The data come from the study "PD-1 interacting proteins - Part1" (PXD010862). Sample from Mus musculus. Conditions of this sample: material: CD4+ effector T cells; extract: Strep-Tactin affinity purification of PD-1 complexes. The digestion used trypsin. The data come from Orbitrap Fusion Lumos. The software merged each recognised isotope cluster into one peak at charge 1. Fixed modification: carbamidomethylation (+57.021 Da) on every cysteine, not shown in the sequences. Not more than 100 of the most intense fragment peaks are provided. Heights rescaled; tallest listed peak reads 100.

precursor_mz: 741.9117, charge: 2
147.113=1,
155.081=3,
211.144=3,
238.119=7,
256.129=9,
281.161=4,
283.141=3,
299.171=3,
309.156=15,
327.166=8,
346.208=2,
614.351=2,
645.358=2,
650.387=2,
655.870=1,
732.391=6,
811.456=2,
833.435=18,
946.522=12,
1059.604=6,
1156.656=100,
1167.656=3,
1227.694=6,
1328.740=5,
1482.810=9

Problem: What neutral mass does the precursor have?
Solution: The m/z less the proton mass (1.00728), all multiplied by 2, is 1481.809 Da.

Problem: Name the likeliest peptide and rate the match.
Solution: GPTAPLITSGLEAQK
Confidence in the match: high, 99%

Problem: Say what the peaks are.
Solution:
y1 147.113
b2 155.081
internal PL 211.144
b3-H2O 238.119
b3 256.129
a4 299.171
b4-H2O 309.156
b4 327.166
y3 346.208
y12^2 614.351
y6 645.358
b7 650.387
y13-H2O^2 655.870
y7 732.391
y8 833.435
y9 946.522
y10 1059.604
y11 1156.656
y12 1227.694
y13 1328.740
precursor 1482.810

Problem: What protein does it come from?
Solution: Rho GTPase-activating protein 11A (Arhgap11a, Q80Y19), residues 862 to 876.

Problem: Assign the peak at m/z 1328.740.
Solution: The m/z 1328.740 peak is y13, meaning the last 13 residues (TAPLITSGLEAQK), charge 1+.

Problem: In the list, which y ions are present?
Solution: y1, y3, y6, y7, y8, y9, y10, y11, y12 and y13.